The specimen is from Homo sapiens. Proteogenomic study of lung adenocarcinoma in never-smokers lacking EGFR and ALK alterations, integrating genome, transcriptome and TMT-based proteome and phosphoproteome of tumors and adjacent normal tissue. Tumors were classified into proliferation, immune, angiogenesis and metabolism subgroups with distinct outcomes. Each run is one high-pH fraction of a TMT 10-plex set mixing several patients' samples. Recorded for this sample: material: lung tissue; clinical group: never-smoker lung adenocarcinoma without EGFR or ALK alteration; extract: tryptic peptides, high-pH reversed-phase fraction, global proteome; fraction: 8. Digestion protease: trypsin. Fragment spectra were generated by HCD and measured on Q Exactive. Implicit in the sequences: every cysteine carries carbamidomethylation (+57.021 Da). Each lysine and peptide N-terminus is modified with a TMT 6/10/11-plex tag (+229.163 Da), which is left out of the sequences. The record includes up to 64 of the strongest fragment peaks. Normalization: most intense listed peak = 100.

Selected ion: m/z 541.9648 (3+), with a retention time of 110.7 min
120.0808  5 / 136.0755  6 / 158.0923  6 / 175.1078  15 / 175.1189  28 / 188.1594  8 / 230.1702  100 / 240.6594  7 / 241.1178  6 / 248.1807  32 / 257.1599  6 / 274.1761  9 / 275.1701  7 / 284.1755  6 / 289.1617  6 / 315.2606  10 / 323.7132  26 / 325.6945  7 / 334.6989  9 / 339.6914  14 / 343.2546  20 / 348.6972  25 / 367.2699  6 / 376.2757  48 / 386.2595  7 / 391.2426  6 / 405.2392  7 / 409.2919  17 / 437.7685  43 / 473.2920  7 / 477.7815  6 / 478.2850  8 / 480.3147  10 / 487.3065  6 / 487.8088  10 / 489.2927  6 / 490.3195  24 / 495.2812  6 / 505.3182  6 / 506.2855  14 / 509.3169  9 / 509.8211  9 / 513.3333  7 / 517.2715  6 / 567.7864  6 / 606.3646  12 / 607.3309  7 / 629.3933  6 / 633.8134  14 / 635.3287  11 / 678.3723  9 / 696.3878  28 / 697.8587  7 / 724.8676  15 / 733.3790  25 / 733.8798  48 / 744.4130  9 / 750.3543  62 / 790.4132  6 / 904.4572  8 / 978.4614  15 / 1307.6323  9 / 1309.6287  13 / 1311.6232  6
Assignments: y1+ +K at 376.28, y2+ +N at 490.32, y3++ +R at 323.71, y5++ +LD at 437.77, y6++ +D at 495.28, b1+ +L at 343.25, b2+ +M[Dioxidation] at 506.29, b3+ +E at 635.33, b4+ +D at 750.35, b6+ +LD at 978.46, b7++ +R at 567.79, y2-NH3+ at 473.29, y3-NH3+ at 629.39, y4-NH3+ at 744.41, a1+ at 315.26, a2+ at 478.29, a3+ at 607.33, cleaved tag at 230.17
Putative IDs:
#1 LM[Dioxidation]EDLDRNK - very likely, 90%
Modifications: dioxidation on M2 | Monoisotopic mass: 1622.8704 Da | Error: +1.4 ppm | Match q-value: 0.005 | Source protein: Protein S100-A6 (S100A6, P06703) | Position in protein: 56-64 | Neutral mass: 1622.873 Da